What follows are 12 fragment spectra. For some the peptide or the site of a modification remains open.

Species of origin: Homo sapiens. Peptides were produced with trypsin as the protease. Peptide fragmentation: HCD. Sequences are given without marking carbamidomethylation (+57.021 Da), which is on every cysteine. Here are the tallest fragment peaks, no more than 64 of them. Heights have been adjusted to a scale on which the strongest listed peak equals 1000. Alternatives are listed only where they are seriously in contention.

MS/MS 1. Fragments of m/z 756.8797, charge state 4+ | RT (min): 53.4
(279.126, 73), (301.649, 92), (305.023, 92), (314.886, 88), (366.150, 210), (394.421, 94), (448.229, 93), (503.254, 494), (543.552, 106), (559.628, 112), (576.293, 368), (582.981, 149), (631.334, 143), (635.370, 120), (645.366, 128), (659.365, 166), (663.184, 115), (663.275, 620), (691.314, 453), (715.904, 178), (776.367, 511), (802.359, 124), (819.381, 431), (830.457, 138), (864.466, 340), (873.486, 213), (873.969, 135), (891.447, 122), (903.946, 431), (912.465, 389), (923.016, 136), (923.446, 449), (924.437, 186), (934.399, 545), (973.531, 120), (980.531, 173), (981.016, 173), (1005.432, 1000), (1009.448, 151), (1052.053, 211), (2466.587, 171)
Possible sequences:
1) NANFKFTDHLKYVMLPVADQDQCIR picked at isotope +1: 85%
Fragment matches: 448.229 y3, 576.293 y4, 691.314 y5, 819.381 y6, 934.399 y7, 1005.432 y8, 802.359 y6-17

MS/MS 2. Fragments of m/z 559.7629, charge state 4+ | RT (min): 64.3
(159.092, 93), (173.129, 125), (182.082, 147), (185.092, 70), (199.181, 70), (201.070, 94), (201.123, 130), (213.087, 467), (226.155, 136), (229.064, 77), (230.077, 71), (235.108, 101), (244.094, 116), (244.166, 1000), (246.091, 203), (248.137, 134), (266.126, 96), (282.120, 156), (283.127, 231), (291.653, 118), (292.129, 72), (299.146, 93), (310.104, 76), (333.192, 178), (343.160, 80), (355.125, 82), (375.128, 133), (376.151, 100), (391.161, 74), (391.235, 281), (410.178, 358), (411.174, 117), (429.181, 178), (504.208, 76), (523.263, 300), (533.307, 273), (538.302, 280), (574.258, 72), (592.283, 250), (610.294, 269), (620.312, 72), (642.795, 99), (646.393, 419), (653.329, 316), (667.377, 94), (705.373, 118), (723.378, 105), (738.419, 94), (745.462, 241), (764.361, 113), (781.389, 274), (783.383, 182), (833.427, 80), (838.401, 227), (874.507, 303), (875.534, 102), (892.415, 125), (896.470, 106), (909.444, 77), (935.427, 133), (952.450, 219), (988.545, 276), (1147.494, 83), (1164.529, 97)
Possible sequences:
1) GSHQISLDNPDYQQDFFPK: 99%
Fragment matches: 244.166 y2, 391.235 y3, 538.302 y4, 653.329 y5, 781.389 y6, 909.444 y7, 642.795 y10^2, 282.120 b3, 410.178 b4, 523.263 b5, 610.294 b6, 723.378 b7, 838.401 b8, 952.450 b9, 1164.529 b11, 226.155 y2-18, 764.361 y6-17, 892.415 y7-17, 592.283 b6-18, 705.373 b7-18, 935.427 b9-17, 1147.494 b11-17, 574.258 b11-17^2, 173.129 internal-IS-28, 185.092 internal-PD-28, 201.123 internal-IS, 213.087 internal-PD, 230.077 internal-DN, 244.094 internal-QD, 266.126 internal-HQ, 292.129 internal-YQ, 343.160 internal-LDN, 376.151 internal-PDY, 391.161 internal-QDF, 504.208 internal-PDYQ

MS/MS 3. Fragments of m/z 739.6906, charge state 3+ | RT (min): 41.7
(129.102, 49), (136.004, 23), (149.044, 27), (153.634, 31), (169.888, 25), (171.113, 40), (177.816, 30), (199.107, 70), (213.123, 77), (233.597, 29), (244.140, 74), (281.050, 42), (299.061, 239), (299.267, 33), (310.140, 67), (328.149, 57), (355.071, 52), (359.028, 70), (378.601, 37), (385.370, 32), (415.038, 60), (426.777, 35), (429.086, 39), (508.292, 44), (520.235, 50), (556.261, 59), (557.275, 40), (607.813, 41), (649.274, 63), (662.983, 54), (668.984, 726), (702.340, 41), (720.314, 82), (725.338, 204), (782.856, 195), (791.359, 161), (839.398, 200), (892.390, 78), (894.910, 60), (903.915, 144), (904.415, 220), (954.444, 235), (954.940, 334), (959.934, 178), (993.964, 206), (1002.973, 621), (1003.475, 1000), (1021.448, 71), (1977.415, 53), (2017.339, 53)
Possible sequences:
1) (+42.01)-AVPTELDGGSVKETAAEEESR: 99%
Fragment matches: 520.235 y4, 649.274 y5, 720.314 y6, 791.359 y7, 892.390 y8, 1021.448 y9, 725.338 y14^2, 782.856 y15^2, 839.398 y16^2, 903.915 y17^2, 954.444 y18^2, 1002.973 y19^2, 668.984 y19^3, 213.123 b2, 244.140 y2-18, 894.910 y17-18^2, 993.964 y19-18^2, 310.140 internal-PTE-18, 328.149 internal-PTE, 556.261 internal-PTELD, 904.415 y17^2 M+1, 954.940 y18^2 M+1, 1003.475 y19^2 M+1

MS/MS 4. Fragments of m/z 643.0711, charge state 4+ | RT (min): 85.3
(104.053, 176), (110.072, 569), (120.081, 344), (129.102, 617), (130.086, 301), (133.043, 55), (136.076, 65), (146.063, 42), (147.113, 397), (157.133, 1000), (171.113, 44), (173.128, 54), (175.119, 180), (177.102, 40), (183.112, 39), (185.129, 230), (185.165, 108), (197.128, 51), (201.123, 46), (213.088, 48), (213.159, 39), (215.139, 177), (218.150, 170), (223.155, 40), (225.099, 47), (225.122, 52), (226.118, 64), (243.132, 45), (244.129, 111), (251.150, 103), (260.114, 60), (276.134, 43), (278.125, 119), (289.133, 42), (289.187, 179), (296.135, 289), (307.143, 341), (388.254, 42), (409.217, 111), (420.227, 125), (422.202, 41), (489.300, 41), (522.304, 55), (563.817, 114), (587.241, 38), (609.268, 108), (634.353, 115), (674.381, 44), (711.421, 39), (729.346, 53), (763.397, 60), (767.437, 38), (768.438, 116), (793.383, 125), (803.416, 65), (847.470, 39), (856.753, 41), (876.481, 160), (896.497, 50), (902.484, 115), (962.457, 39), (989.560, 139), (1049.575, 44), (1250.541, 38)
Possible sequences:
1) AIMSDKFVTSTSDHFVEGQTVAAK: 90%
Fragment matches: 147.113 y1, 218.150 y2, 289.187 y3, 388.254 y4, 489.300 y5, 674.381 y7, 803.416 y8, 902.484 y9, 1049.575 y10, 185.129 b2, 793.383 b7, 129.102 y1-18, 130.086 y1-17, 201.123 y2-17, 157.133 a2, 171.113 internal-VA, 244.129 internal-DK, 104.053 immonium M, 110.072 immonium H, 120.081 immonium F

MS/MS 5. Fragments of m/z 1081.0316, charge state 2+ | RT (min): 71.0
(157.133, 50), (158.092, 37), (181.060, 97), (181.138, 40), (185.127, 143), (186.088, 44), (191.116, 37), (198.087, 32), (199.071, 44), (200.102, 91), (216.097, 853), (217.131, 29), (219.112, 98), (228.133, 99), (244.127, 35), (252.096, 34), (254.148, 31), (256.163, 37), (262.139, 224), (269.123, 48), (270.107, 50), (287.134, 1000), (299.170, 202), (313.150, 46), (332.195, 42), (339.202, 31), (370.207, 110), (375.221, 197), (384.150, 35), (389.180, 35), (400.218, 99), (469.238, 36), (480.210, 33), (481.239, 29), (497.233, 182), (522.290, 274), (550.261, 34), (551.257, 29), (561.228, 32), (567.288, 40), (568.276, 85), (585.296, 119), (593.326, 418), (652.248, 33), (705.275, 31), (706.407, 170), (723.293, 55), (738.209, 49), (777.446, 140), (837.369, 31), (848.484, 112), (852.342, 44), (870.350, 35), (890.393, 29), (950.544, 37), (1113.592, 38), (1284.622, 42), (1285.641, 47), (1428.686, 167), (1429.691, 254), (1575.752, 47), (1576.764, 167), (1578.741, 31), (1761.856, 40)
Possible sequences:
1) SQALNAFGSGDYTAAIAFLDK picked at isotope +1: 90%
Fragment matches: 262.139 y2, 375.221 y3, 522.290 y4, 593.326 y5, 706.407 y6, 777.446 y7, 848.484 y8, 1428.686 y14, 1575.752 y15, 216.097 b2, 287.134 b3, 400.218 b4, 585.296 b6, 244.127 y2-18, 198.087 b2-18, 199.071 b2-17, 269.123 b3-18, 270.107 b3-17, 497.233 b5-17, 567.288 b6-18, 568.276 b6-17, 157.133 internal-AL-28, 158.092 internal-NA-28, 185.127 internal-AL, 186.088 internal-NA, 191.116 internal-AF-28, 200.102 internal-QA, 219.112 internal-AF, 228.133 internal-LN, 256.163 internal-AAI, 299.170 internal-ALN, 332.195 internal-IAF, 370.207 internal-ALNA, 1429.691 y14 M+1, 1576.764 y15 M+1

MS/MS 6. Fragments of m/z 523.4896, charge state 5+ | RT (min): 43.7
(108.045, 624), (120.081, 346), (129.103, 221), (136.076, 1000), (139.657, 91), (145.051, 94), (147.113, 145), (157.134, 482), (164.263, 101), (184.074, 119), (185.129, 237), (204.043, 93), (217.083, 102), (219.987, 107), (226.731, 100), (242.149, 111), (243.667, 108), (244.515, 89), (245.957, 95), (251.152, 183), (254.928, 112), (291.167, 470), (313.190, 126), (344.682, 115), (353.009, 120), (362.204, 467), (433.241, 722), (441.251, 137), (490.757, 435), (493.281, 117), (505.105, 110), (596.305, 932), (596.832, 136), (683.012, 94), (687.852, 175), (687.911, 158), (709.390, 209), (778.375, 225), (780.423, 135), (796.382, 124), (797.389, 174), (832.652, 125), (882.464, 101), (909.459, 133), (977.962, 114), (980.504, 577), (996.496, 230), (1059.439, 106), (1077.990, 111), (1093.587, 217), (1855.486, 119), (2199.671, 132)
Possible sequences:
1) LHLETDSLALVALGALDTALYAAGSK: 99%
Fragment matches: 147.113 y1, 291.167 y3, 362.204 y4, 433.241 y5, 596.305 y6, 709.390 y7, 780.423 y8, 996.496 y10, 251.152 b2, 493.281 b4, 796.382 b7, 909.459 b8, 980.504 b9, 490.757 b9^2, 1093.587 b10, 596.832 b11^2, 129.103 y1-18, 778.375 b7-18, 157.134 internal-LA-28, 185.129 internal-LA, 217.083 internal-TD, 242.149 internal-ALG, 313.190 internal-ALGA, 136.076 immonium Y

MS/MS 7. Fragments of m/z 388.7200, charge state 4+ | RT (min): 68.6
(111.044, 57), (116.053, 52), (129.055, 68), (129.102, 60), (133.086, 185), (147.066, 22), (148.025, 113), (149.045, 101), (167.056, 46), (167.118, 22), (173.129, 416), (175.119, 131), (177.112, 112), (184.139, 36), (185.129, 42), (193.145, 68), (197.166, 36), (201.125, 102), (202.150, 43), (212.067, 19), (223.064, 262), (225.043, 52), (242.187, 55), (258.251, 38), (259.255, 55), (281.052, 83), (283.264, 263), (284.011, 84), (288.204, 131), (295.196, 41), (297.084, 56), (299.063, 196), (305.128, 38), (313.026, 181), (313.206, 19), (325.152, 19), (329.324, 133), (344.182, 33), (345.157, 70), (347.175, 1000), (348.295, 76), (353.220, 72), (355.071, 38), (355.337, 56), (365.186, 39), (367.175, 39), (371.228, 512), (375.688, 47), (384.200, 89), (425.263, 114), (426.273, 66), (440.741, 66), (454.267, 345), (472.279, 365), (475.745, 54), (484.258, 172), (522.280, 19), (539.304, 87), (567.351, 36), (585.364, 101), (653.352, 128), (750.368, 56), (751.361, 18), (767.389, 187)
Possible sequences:
1) KLETLSLNNNHLR: 99%
Fragment matches: 175.119 y1, 288.204 y2, 425.263 y3, 539.304 y4, 653.352 y5, 767.389 y6, 384.200 y6^2, 440.741 y7^2, 484.258 y8^2, 242.187 b2, 371.228 b3, 472.279 b4, 585.364 b5, 522.280 y4-17, 750.368 y6-17, 375.688 y6-17^2, 475.745 y8-17^2, 353.220 b3-18, 177.112 b3-18^2, 454.267 b4-18, 567.351 b5-18, 344.182 internal-LET

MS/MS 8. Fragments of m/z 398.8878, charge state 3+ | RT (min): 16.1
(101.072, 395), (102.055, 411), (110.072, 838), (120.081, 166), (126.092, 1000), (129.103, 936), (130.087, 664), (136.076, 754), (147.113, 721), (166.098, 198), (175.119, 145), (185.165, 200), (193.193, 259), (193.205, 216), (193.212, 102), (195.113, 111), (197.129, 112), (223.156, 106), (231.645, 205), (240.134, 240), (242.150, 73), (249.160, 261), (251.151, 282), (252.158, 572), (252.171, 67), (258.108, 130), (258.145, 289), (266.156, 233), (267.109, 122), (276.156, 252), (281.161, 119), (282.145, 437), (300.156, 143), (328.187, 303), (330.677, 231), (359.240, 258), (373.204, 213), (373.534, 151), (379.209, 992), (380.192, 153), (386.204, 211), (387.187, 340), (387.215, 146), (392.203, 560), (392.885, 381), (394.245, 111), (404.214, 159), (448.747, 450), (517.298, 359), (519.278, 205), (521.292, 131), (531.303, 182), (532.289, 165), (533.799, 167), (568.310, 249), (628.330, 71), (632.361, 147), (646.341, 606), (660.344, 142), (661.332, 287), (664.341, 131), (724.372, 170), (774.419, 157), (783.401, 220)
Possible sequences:
1) (+42.01)-QKLHELQEK: 95%
Fragment matches: 147.113 y1, 276.156 y2, 404.214 y3, 517.298 y4, 646.341 y5, 783.401 y6, 392.203 y6^2, 448.747 y7^2, 129.103 y1-18, 130.087 y1-17, 258.145 y2-18, 386.204 y3-18, 387.187 y3-17, 628.330 y5-18, 281.161 b2-18, 282.145 b2-17, 394.245 b3-18, 531.303 b4-18, 532.289 b4-17, 266.156 b4-18^2, 660.344 b5-18, 661.332 b5-17, 330.677 b5-18^2, 774.419 b6-17, 387.215 b6-18^2, 392.885 prec-18^3, 223.156 internal-LH-28, 242.150 internal-LQ, 251.151 internal-LH, 258.108 internal-QE, 267.109 internal-HE, 380.192 internal-LHE, 101.072 immonium Q, 102.055 immonium E, 110.072 immonium H

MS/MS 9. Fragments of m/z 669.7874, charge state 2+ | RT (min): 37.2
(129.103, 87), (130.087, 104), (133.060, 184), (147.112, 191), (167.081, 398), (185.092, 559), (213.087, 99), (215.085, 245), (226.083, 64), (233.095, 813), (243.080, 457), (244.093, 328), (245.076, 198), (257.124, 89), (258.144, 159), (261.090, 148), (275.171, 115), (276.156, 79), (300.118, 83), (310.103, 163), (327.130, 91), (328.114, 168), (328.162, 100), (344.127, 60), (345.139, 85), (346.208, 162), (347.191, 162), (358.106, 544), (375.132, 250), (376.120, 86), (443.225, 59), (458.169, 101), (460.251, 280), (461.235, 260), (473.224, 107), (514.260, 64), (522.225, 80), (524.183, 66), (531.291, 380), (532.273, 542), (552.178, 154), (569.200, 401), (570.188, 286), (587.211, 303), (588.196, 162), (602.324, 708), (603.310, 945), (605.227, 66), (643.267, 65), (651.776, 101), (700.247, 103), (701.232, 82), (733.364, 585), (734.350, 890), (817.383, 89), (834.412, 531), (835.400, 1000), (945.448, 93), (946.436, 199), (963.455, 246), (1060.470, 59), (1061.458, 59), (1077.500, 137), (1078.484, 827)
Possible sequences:
1) EMDQTMAAN(+0.98)AQK: 50%
2) EMDQTMAANAQ(+0.98)K: 40%
3) EMDQ(+0.98)TMAANAQK: 5%
Fragment matches, taking the likeliest candidate: 147.112 y1, 275.171 y2, 346.208 y3, 461.235 y4, 532.273 y5, 603.310 y6, 734.350 y7, 835.400 y8, 963.455 y9, 1078.484 y10, 261.090 b2, 376.120 b3, 605.227 b5, 129.103 y1-18, 130.087 y1-17, 258.144 y2-17, 443.225 y4-18, 817.383 y8-18, 945.448 y9-18, 946.436 y9-17, 473.224 y9-18^2, 1060.470 y10-18, 1061.458 y10-17, 243.080 b2-18, 358.106 b3-18, 587.211 b5-18, 588.196 b5-17, 233.095 a2, 244.093 internal-DQ, 327.130 internal-DQT-18, 345.139 internal-DQT, 375.132 internal-MDQ

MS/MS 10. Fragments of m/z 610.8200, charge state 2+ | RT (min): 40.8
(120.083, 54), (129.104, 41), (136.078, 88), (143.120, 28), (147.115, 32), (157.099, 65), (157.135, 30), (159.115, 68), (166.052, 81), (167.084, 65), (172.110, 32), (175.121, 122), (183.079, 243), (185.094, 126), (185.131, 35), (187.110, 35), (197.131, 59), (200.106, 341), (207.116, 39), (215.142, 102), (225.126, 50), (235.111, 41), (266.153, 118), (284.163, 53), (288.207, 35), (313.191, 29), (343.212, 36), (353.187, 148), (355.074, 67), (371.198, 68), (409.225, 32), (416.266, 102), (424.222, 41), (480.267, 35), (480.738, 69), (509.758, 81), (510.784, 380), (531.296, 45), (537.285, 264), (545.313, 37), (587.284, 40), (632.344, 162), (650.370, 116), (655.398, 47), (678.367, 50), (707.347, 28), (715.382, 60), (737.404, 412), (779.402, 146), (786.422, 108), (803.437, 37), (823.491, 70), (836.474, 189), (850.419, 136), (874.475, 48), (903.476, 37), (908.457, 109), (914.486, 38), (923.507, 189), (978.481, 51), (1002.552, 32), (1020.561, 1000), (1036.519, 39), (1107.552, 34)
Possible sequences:
1) AQPSVSLGAAYR picked at isotope +1: 85%
Fragment matches: 175.121 y1, 409.225 y3, 480.267 y4, 537.285 y5, 650.370 y6, 737.404 y7, 836.474 y8, 923.507 y9, 1020.561 y10, 510.784 y10^2, 200.106 b2, 1002.552 y10-18, 183.079 b2-17, 172.110 a2, 157.099 internal-PS-28, 159.115 internal-SV-28, 167.084 internal-PS-18, 185.094 internal-PS, 187.110 internal-SV, 207.116 internal-AY-28, 235.111 internal-AY, 266.153 internal-PSV-18, 284.163 internal-PSV, 313.191 internal-LGAA, 371.198 internal-PSVS, 136.078 immonium Y

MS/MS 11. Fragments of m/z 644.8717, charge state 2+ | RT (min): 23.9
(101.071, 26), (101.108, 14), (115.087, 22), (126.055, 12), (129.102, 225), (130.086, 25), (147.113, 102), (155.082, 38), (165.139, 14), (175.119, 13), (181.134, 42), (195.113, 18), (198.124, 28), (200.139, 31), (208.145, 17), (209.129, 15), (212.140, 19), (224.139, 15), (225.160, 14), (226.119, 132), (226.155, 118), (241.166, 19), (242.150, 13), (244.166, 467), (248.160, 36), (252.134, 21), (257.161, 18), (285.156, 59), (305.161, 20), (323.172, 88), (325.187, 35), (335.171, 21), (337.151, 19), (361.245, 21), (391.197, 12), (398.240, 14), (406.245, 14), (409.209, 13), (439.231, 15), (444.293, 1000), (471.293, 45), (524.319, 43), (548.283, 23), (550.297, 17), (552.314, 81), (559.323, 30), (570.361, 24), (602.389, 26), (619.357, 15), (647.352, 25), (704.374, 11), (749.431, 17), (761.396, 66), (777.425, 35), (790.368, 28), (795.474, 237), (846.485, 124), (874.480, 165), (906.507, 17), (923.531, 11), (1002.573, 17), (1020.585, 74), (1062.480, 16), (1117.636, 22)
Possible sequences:
1) (+43.01)-KPPQPQVGGLPK: 90%
2) K(+43.01)PPQPQVGGLPK: 5%
Fragment matches, taking the likeliest candidate: 147.113 y1, 244.166 y2, 471.293 y5, 570.361 y6, 795.474 y8, 398.240 y8^2, 923.531 y9, 1020.585 y10, 1117.636 y11, 559.323 y11^2, 129.102 y1-18, 130.086 y1-17, 226.155 y2-18, 906.507 y9-17, 252.134 b2-17, 241.166 a2, 285.156 internal-QVG, 323.172 internal-PPQ, 325.187 internal-PQV, 439.231 internal-PQVGG, 548.283 internal-PPQPQ, 550.297 internal-PQPQV, 552.314 internal-PQVGGL, 647.352 internal-PPQPQV, 101.071 immonium Q, 101.108 immonium K

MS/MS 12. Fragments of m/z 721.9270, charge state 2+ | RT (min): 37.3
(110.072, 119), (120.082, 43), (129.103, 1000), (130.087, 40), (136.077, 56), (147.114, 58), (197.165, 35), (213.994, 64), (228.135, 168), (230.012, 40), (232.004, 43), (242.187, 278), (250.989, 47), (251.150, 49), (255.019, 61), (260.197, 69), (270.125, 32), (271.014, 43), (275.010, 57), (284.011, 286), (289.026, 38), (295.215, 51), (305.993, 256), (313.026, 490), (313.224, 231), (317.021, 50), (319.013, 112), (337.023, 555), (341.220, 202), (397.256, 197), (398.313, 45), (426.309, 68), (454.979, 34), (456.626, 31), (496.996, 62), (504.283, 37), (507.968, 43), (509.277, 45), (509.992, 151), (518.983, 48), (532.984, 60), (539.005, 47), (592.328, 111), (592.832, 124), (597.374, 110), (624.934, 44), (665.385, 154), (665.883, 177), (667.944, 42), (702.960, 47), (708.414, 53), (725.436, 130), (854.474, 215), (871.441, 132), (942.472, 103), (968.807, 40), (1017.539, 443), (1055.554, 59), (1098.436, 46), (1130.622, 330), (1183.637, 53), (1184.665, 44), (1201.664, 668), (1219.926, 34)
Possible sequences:
1) LKALYEQSLHIK: 99%
Fragment matches: 147.114 y1, 260.197 y2, 397.256 y3, 597.374 y5, 725.436 y6, 854.474 y7, 1017.539 y8, 509.277 y8^2, 1130.622 y9, 1201.664 y10, 665.385 y11^2, 242.187 b2, 313.224 b3, 426.309 b4, 592.328 b10^2, 129.103 y1-18, 130.087 y1-17, 708.414 y6-17, 295.215 b3-18, 398.313 a4, 251.150 internal-LH, 110.072 immonium H, 136.077 immonium Y, 592.832 b10^2 M+1, 665.883 y11^2 M+1